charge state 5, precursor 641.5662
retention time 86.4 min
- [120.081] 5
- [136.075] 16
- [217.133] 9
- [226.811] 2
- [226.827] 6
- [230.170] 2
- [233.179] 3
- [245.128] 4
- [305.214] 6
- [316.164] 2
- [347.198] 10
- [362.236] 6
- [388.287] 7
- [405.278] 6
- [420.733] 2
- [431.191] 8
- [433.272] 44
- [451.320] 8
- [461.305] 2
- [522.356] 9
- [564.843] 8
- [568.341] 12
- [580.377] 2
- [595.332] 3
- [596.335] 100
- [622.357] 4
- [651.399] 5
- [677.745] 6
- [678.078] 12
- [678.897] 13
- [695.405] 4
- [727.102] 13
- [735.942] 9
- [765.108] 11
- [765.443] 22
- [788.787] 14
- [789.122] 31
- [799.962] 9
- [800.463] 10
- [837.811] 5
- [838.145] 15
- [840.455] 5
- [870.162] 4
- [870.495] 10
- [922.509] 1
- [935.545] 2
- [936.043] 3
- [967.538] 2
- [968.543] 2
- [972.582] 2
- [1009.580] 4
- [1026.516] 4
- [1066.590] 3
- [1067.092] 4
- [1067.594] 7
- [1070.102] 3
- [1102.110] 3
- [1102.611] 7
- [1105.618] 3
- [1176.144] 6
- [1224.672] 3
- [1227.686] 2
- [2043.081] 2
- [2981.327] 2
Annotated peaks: [(451.320, "y1 +K[TMTpro]"), (522.356, "y2 +A"), (651.399, "y3 +E"), (972.582, "y6 +HLA"), (564.843, "y7 2+ +R"), (622.357, "y8 2+ +D"), (678.897, "y9 2+ +I"), (799.962, "y11 2+ +EI"), (677.745, "y12 3+ +K[TMTpro]"), (765.108, "y14 3+ +DF"), (788.787, "y15 3+ +A"), (837.811, "y16 3+ +F"), (870.162, "y17 3+ +P"), (362.236, "b1 +[TMTpro]-G"), (433.272, "b2 +A"), (596.335, "b3 +Y"), (840.455, "b5 +PF"), (1026.516, "b7 +AD"), (1176.144, "b15-H2O 2+"), (405.278, "a2"), (568.341, "a3"), (217.133, "internal PF-CO"), (245.128, "internal PF"), (316.164, "internal PFA"), (431.191, "internal PFAD"), (580.377, "internal FK[TMTpro]"), (695.405, "internal DFK[TMTpro]"), (120.081, "F immonium"), (136.075, "Y immonium"), (305.214, "cleaved tag"), (678.078, "y12 3+ 13C"), (765.443, "y14 3+ 13C"), (789.122, "y15 3+ 13C"), (800.463, "y11 2+ 13C"), (870.495, "y17 3+ 13C")]
Top candidate: [TMTpro]-GAYPFADFK[TMTpro]EIIDRHLAEAK[TMTpro]
Est. probability: 0.99
Close rivals: nothing close
PTMs: a TMTpro tag on the N-terminus, a TMTpro tag on K9 and a TMTpro tag on K20
Theoretical neutral mass: 3202.7961 Da
Precursor mass error: -0.4 ppm
Intensity explained: 77%
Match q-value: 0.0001
Organism: Bdellovibrio bacteriovorus
Precursor neutral mass: 3202.795 Da

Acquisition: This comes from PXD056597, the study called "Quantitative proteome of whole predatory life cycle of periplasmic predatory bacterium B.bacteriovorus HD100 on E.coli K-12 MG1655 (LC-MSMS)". The sample under study is from Bdellovibrio bacteriovorus HD100. Conditions of this sample: strain: HD100 and K-12 MG1655; material: cell pellet; genotype: wild type; medium: Ca/HEPES buffer. The digest was prepared with trypsin. The data come from Orbitrap Fusion Lumos.